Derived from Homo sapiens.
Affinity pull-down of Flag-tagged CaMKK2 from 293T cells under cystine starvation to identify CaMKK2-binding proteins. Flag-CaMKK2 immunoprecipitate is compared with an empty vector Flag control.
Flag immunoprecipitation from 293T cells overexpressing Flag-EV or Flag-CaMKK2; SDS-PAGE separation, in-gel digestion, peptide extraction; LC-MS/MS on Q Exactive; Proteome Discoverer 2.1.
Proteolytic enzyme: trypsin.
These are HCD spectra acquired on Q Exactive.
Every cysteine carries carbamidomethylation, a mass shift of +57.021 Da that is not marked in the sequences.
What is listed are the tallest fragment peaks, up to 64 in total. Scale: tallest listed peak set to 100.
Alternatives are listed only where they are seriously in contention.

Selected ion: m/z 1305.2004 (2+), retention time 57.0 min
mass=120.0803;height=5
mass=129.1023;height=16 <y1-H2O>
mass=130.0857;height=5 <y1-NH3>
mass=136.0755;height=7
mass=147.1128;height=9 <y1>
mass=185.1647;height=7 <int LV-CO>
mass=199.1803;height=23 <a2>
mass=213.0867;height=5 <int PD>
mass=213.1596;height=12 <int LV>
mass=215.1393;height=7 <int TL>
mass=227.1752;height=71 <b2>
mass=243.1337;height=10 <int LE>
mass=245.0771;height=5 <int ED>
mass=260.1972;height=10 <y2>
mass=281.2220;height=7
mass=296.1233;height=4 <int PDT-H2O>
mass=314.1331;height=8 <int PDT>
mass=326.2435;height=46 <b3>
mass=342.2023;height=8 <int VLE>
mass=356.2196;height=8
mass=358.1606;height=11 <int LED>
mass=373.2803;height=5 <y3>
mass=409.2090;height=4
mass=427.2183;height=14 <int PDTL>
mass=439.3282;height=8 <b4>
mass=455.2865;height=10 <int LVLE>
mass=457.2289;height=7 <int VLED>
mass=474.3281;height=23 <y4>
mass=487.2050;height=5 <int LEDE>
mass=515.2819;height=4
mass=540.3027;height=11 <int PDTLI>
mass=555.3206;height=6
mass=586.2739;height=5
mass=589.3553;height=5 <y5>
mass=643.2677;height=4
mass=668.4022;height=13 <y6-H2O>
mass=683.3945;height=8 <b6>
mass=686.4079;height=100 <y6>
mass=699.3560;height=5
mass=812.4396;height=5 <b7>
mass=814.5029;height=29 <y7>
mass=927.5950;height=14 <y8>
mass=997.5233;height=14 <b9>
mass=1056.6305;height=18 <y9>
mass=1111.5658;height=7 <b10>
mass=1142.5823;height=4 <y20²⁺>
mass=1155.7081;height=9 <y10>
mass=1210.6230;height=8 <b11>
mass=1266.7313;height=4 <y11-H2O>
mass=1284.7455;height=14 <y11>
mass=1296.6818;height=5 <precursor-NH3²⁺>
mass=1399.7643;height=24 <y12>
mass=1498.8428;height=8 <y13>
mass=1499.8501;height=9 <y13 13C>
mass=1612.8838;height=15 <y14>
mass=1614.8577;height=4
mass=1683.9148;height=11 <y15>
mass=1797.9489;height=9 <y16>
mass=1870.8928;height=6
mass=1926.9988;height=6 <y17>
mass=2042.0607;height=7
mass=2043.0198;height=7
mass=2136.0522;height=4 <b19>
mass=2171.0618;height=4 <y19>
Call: LLVLEDENANVDEVELKPDTLIK [almost certain]
Molecular formula: C115H193N27O41 | Intensity explained: 90% | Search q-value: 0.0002 | Protein: Cullin-1 (CUL1, Q13616) | Taxon: Homo sapiens | Measured neutral mass: 2608.386 Da | Order not shown by the fragments: E5-D6